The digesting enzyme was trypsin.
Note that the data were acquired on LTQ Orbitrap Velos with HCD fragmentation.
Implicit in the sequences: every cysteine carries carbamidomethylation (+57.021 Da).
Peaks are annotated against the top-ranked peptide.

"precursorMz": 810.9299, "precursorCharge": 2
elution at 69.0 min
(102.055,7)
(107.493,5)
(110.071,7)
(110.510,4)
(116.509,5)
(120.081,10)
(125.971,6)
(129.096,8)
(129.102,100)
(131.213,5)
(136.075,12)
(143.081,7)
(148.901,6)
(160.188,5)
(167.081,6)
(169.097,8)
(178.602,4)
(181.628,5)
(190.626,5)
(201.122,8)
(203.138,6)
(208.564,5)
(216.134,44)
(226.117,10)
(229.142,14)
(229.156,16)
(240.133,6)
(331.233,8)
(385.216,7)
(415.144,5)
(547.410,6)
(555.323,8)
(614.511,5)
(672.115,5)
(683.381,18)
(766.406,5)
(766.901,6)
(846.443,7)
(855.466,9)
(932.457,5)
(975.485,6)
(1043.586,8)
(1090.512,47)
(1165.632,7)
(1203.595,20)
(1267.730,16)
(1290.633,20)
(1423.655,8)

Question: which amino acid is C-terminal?
Alanine (A).

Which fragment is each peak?
y2 +LA 203.138, y3 +K 331.233, b3 +RVE 385.216, b5 +GI 555.323, b6 +Q 683.381, b7 +Y 846.443, b8 +E 975.485, b9 +D 1090.512, b10 +I 1203.595, b11 +S 1290.633, b13++ +KL 766.406, E immonium 102.055, Y immonium 136.075, b13++ isotope 766.901

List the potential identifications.
RVEGIQYEDISKLA [confident, 99%]

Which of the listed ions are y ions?
y2 and y3.

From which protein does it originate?
DNA/RNA-binding protein KIN17 (KIN, O60870), residues 380 to 393.

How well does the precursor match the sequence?
Error -4.1 ppm vs. calculated m/z 810.9332.